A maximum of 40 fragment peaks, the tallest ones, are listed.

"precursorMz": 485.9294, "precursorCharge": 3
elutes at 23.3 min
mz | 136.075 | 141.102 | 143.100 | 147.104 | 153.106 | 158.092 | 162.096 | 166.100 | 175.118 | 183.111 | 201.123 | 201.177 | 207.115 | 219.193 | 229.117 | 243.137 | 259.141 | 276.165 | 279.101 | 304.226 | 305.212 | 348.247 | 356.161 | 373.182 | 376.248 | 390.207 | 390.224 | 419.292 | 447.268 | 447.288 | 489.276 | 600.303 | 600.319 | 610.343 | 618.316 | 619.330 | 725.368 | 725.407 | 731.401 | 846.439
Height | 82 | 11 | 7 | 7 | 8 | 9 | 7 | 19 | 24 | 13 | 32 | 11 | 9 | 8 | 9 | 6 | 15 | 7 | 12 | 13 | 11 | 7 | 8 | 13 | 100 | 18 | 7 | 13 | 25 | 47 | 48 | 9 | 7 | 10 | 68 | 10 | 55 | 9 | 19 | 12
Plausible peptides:
1. [iTRAQ8plex]-AAYDIEVNTR, 99%
PTMs: an iTRAQ 8-plex tag on the N-terminus; Molecular formula: C56[13C]7H102N17[15N]O21; Share of listed intensity explained: 73%; Cleavages seen: 9 of 9; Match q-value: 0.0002; Protein match: Flotillin (FLOT1, A0ABI8A189); Protein positions: 221-230; Measured neutral mass: 1454.766 Da; Residues the ladder does not order: none
Peak assignments:
| m/z | ion |
|---|---|
| 376.248 | b1 |
| 136.075 | imm Y |
| 618.316 | y5 |
| 725.368 | b4 |
| 489.276 | y4 |
| 447.288 | b2 |
| 201.123 | int(DI-CO) |
| 175.118 | y1 |
| 731.401 | y6 |
| 390.207 | y3 |
| 259.141 | y2-NH3 |
| 373.182 | y3-NH3 |
| 419.292 | a2 |
| 305.212 | whole tag |
| 610.343 | b3 |
| 600.303 | y5-H2O |
| 229.117 | int(DI) |
| 158.092 | y1-NH3 |
| 276.165 | y2 |

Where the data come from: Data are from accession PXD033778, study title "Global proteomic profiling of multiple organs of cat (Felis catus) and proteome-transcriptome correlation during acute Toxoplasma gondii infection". Material from Felis catus was analysed. Experimental condition: time: 7 days post-infection. The digestion used trypsin. What were the spectra measured on? TripleTOF 5600.